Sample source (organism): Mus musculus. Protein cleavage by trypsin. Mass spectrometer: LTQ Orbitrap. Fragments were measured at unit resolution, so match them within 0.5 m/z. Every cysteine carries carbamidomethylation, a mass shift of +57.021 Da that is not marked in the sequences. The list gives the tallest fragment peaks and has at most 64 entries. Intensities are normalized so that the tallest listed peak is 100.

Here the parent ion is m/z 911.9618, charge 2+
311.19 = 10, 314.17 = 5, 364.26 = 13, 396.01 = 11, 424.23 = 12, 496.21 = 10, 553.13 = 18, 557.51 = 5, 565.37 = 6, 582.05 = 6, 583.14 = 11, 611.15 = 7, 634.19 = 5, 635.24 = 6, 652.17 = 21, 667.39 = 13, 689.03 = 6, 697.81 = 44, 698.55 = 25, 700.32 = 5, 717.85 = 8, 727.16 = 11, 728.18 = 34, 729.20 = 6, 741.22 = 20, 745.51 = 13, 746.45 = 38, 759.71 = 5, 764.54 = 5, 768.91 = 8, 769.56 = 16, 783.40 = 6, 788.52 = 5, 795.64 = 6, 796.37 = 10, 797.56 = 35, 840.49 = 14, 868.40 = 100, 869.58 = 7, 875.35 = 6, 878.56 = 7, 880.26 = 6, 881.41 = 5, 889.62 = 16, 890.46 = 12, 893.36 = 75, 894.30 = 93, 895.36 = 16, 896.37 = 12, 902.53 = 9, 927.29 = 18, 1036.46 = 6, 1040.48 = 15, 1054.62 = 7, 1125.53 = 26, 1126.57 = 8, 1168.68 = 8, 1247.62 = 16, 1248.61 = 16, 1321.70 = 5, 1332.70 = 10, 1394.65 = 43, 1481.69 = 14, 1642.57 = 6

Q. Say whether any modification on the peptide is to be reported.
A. Yes, report a heavy SILAC label on R17.

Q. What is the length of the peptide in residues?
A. Residues: 17.

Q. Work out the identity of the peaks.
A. y5 = 611.15, y7 = 769.56, y8 = 840.49, y9 = 927.29, y10 = 1040.48, y11 = 1168.68, y13 = 1394.65, y13 2+ = 697.81, y14 = 1481.69, y14 2+ = 741.22, b7 = 783.40, b10 = 1054.62, b11 = 1125.53, b16 = 1642.57, y3-NH3 = 364.26, y13-H2O 2+ = 689.03, b8-H2O = 878.56, b10-H2O = 1036.46, a3 = 314.17, b11 isotope = 1126.57

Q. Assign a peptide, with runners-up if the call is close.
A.
#1 VEISPEQLSAASTEAER[Label:13C(6)] | 99%

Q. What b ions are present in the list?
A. b7, b10, b11 and b16.

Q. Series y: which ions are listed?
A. y5, y7, y8, y9, y10, y11, y13 and y14.

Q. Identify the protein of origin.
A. Lys-63-specific deubiquitinase BRCC36 (Brcc3, P46737), residues 90 to 106.

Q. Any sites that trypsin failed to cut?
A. None were missed.